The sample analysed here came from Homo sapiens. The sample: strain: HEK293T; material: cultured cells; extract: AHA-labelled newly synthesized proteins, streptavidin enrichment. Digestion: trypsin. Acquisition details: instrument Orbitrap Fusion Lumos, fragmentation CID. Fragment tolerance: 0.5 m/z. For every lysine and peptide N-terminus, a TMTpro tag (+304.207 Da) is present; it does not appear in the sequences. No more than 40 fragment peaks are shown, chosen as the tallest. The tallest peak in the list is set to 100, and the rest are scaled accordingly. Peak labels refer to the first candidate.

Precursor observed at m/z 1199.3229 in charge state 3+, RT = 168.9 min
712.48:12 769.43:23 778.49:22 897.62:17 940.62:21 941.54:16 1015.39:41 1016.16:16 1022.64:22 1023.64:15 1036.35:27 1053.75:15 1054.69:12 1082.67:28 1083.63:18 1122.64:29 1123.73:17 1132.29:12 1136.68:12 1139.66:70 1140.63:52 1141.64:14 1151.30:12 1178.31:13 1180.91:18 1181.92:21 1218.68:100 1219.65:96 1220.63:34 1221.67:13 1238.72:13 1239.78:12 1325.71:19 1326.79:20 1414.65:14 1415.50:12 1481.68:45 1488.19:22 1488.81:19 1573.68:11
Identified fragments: 1218.68 [b7], 1219.65 [b7 isotope], 1139.66 [y8], 1140.63 [y8 isotope], 1015.39 [b14²⁺], 1122.64 [y8-NH3], 1082.67 [y7], 1036.35 [y16²⁺], 769.43 [y4], 778.49 [b3], 1488.19 [b23²⁺], 1022.64 [b5], 1325.71 [y10], 1083.63 [y7 isotope], 1123.73 [y8-NH3 isotope], 897.62 [y5], 1023.64 [b5 isotope], 1414.65 [b22²⁺], 1238.72 [y9], 1239.78 [y9 isotope], 1132.29 [y18-H2O²⁺], 1573.68 [b25²⁺]
Suggested sequence: YFYPFPVPPLLYQVELSVGGQQFNGK
ID confidence: 90%
Modified residues: only the fixed ones
Theoretical neutral mass: 3594.9412 Da
Matched intensity: 68%
Cleavages seen: 13 of 25
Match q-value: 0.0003
Measured neutral mass: 3594.947 Da